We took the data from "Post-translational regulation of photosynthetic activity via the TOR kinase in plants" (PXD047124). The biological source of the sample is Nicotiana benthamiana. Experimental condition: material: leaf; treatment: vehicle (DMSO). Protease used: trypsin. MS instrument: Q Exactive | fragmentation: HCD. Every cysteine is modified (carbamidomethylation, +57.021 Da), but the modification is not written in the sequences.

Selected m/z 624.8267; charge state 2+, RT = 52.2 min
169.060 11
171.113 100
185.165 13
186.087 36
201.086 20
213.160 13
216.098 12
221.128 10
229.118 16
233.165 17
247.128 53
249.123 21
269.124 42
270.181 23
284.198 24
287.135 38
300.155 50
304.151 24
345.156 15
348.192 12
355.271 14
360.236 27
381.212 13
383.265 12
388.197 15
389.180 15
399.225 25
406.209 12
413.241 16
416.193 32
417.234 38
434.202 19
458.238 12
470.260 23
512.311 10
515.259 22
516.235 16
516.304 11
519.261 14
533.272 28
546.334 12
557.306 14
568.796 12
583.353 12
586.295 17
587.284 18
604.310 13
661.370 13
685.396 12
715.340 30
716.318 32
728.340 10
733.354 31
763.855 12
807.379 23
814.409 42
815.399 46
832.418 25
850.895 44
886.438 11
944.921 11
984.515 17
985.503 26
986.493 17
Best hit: ANTFVAEVLGLD
Match confidence: very high
PTMs: none
Molecular formula: C56H89N13O19
Calculated mass: 1247.6398 Da
Precursor error: -0.7 ppm
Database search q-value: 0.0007
Observed mass: 1247.639 Da
Stretches of unproven order: A1-N2, L11-D12
Assignments:
169.060 11 b2-NH3
171.113 100 int(VA)
185.165 13 int(VL-CO)
186.087 36 b2
201.086 20 int(AE)
213.160 13 int(VL)
216.098 12 int(NT)
221.128 10 int(TF-CO)
229.118 16 y2-H2O
233.165 17 ?
247.128 53 y2
249.123 21 int(TF)
269.124 42 b3-H2O
270.181 23 int(VLG)
284.198 24 int(LGL)
287.135 38 b3
300.155 50 int(VAE)
304.151 24 y3
345.156 15 ?
348.192 12 int(TFV)
355.271 14 ?
360.236 27 ?
381.212 13 ?
383.265 12 int(VLGL)
388.197 15 ?
389.180 15 ?
399.225 25 y4-H2O
406.209 12 a4
413.241 16 int(AEVL)
416.193 32 b4-H2O
417.234 38 y4
434.202 19 b4
458.238 12 ?
470.260 23 ?
512.311 10 ?
515.259 22 b5-H2O
516.235 16 ?
516.304 11 y5
519.261 14 ?
533.272 28 b5
546.334 12 ?
557.306 14 ?
568.796 12 ?
583.353 12 ?
586.295 17 b6-H2O
587.284 18 b6-NH3
604.310 13 b6
661.370 13 ?
685.396 12 ?
715.340 30 b7-H2O
716.318 32 b7-NH3
728.340 10 ?
733.354 31 b7
763.855 12 ?
807.379 23 ?
814.409 42 b8-H2O
815.399 46 b8-NH3
832.418 25 b8
850.895 44 ?
886.438 11 ?
944.921 11 ?
984.515 17 b10-H2O
985.503 26 b10-NH3
986.493 17 ?